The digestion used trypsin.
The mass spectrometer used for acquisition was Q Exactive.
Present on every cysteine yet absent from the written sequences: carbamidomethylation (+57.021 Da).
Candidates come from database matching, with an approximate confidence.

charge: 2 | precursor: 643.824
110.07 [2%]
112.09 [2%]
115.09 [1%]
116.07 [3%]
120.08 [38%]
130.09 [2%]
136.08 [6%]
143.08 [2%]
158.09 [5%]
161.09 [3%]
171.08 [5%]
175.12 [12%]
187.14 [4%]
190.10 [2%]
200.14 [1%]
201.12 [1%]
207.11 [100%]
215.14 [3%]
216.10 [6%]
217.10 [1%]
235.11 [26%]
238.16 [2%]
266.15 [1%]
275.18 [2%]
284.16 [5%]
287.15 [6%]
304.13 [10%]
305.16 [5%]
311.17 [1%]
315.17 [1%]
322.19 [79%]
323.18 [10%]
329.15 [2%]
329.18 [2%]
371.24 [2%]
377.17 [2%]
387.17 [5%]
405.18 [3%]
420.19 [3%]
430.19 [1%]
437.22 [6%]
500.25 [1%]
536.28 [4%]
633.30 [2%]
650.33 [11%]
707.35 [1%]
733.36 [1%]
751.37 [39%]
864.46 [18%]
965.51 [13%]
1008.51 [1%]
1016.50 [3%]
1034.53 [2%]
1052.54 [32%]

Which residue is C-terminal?
Residue: arginine (R).

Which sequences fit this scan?
SFSTLTNVDFR, 0.99

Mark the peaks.
112.09 = R-NH3 immonium, 120.08 = F immonium, 158.09 = y1-NH3, 175.12 = y1, 187.14 = internal TL-CO, 207.11 = a2, 215.14 = internal TL, 216.10 = internal TN, 217.10 = b2-H2O, 235.11 = b2, 304.13 = b3-H2O, 305.16 = y2-NH3, 311.17 = internal LTN-H2O, 315.17 = internal TNV, 322.19 = y2, 329.15 = internal NVD, 329.18 = internal LTN, 405.18 = b4-H2O, 420.19 = y3-NH3, 430.19 = internal TNVD, 437.22 = y3, 536.28 = y4, 633.30 = y5-NH3, 650.33 = y5, 733.36 = b7-H2O, 864.46 = y7, 965.51 = y8, 1034.53 = y9-H2O, 1052.54 = y9

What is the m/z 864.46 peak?
At m/z 864.46: y7, corresponding to the last 7 residues (LTNVDFR), charge 1+.

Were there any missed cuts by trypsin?
The peptide contains none.

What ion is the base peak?
m/z 207.11 is identified as a2, representing the first 2 residues (SF), charge 1+, minus CO.

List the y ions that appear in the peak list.
y1, y2, y3, y4, y5, y7, y8 and y9.